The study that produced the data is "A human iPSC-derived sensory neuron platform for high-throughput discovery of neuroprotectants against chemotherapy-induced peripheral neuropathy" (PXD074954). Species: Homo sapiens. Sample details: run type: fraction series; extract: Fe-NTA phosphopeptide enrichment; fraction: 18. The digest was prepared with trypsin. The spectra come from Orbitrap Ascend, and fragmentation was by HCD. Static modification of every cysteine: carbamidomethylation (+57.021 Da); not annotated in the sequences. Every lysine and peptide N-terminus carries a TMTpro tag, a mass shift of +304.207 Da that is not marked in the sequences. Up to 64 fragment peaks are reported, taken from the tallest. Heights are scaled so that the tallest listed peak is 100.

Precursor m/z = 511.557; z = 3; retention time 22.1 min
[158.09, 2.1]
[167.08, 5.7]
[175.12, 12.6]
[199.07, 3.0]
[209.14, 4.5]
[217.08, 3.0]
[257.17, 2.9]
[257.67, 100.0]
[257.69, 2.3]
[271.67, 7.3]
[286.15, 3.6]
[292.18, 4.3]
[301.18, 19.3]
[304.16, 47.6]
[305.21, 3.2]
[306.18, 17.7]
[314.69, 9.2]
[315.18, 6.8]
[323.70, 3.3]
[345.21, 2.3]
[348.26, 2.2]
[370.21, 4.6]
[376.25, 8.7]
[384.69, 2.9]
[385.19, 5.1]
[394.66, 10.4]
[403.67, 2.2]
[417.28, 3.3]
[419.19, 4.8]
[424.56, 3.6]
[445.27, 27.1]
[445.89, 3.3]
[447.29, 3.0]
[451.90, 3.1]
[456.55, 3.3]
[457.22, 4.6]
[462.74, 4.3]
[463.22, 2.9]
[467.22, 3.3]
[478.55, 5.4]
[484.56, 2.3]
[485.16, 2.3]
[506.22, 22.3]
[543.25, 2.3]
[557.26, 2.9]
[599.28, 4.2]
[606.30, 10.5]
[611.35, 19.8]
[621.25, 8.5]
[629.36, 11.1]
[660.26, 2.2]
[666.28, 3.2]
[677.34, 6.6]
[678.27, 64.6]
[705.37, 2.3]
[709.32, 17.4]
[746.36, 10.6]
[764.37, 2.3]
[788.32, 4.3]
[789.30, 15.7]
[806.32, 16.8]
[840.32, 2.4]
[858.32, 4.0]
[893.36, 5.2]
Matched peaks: 175.12 y1, 304.16 y2, 419.19 y3, 506.22 y4, 621.25 y5, 678.27 y6, 806.32 y7, 403.67 y7 2+, 893.36 y8, 376.25 b1, 543.25 b2, 158.09 y1-NH3, 286.15 y2-H2O, 660.26 y6-H2O, 788.32 y7-H2O, 789.30 y7-NH3, 394.66 y7-H2O 2+, 445.27 b2-H3PO4, 629.36 b4-H3PO4, 709.32 b4-H2O, 348.26 a1, 305.21 tag ion
Assignment: AS[Phospho]PSQGDSDER - 99%
Mods: phosphorylation on S2; Elemental formula: C51[13C]7H95N16[15N]2O28P; Cleavages seen: 10 of 10; Measured neutral mass: 1531.649 Da; Order not shown by the fragments: none